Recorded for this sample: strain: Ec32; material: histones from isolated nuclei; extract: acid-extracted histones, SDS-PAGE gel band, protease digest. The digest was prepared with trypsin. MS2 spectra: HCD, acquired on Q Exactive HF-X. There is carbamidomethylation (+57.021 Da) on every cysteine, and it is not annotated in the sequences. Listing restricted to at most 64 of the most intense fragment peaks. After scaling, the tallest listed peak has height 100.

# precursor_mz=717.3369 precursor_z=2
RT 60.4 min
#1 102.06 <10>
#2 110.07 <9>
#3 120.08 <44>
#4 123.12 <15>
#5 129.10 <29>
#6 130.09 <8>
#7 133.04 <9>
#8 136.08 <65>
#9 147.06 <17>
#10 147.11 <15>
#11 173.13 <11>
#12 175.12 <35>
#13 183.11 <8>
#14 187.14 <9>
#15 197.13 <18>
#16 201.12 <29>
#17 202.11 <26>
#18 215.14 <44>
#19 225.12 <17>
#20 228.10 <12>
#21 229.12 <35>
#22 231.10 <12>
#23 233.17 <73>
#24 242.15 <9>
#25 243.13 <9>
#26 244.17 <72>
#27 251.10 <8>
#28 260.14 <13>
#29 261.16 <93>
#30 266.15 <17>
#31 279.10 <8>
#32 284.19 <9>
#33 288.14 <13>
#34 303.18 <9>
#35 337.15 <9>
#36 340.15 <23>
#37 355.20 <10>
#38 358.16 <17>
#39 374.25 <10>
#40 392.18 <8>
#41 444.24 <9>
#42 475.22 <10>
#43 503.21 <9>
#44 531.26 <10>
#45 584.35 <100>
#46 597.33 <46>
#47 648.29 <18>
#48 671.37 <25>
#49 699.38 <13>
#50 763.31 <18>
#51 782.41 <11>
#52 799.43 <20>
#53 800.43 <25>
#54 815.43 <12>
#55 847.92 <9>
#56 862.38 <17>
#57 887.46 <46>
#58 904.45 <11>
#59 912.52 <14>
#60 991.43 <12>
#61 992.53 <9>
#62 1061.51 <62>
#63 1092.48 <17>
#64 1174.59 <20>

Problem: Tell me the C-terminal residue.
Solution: R = arginine.

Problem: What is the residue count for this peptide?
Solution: It contains 12 residues.

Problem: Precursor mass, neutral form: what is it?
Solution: The expression (m/z − 1.00728) × 2 evaluates to 1432.659 Da.

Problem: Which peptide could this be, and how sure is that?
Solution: DLLTEVDGQCQR
Estimated confidence: firm

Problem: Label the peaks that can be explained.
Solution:
m/z 175.12: y1
m/z 303.18: y2
m/z 648.29: y5
m/z 763.31: y6
m/z 862.38: y7
m/z 991.43: y8
m/z 1092.48: y9
m/z 229.12: b2
m/z 201.12: a2
m/z 102.06: immonium E
m/z 133.04: immonium C(cam)
Likely also present: ELDYLQGAVAEPK, charge 2, m/z 716.87; its peaks: y1 147.11, b2 243.13, y2 244.17, b3 358.16, y4 444.24, y7 671.37, y8 799.43, y9 912.52